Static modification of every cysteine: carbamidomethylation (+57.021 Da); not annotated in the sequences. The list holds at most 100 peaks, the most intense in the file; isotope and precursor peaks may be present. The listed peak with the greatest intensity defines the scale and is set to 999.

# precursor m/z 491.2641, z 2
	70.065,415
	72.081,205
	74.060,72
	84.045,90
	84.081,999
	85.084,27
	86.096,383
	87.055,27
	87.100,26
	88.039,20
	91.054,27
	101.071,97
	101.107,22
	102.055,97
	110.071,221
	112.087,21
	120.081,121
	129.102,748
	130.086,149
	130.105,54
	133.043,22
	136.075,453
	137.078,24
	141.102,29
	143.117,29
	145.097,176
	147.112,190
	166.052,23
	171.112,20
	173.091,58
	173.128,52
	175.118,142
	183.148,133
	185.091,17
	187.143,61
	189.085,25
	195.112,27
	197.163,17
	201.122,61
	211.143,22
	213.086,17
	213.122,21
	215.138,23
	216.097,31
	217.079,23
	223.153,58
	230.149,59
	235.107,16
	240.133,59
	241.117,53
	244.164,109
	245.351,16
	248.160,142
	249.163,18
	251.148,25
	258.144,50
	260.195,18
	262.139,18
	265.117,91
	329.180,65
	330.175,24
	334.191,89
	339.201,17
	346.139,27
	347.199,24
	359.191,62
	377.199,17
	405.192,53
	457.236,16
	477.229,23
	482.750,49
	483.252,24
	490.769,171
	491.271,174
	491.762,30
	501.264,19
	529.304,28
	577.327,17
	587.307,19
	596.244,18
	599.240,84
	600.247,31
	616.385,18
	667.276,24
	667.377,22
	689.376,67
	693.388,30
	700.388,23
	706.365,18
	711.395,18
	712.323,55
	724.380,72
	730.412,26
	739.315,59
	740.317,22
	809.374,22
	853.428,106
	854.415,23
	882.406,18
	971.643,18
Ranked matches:
1) KEFSIETK	high
PTMs: none; Molecular formula: C44H72N10O15; Error: -4.3 ppm; Matched intensity: 46%; Cleavages seen: 5 of 7; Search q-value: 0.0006; Protein match: SEC63 (MEDL_59990, A0A8S3V030); Organism: Mytilus edulis; Precursor neutral mass: 980.514 Da; Residues whose order the peaks leave open: F3-I5
Peak assignments: 84.081 is immonium K-17; 129.102 is y_1-18; 86.096 is immonium L/I; 147.112 is y_1; 130.086 is y_1-17; 248.160 is y_2; 120.081 is immonium F; 853.428 is y_7; 102.055 is immonium E; 84.045 is immonium E-18; 724.380 is y_6; 74.060 is immonium T; 359.191 is y_3-18; 240.133 is b_2-18; 230.149 is a_2; 130.105 is y_1-18 M+1; 241.117 is b_2-17; 258.144 is b_2; 482.750 is p-17(2+); 85.084 is immonium K-17 M+1; 87.100 is immonium L/I M+1; 483.252 is p-17(2+) M+1; 101.107 is a_1; 249.163 is y_2 M+1; 377.199 is y_3

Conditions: Organism of origin: Mytilus edulis. The sample: material: digestive gland mitochondria; extract: phosphoprotein enrichment; treatment: normoxic control. Protein cleavage by trypsin. MS used: Q Exactive.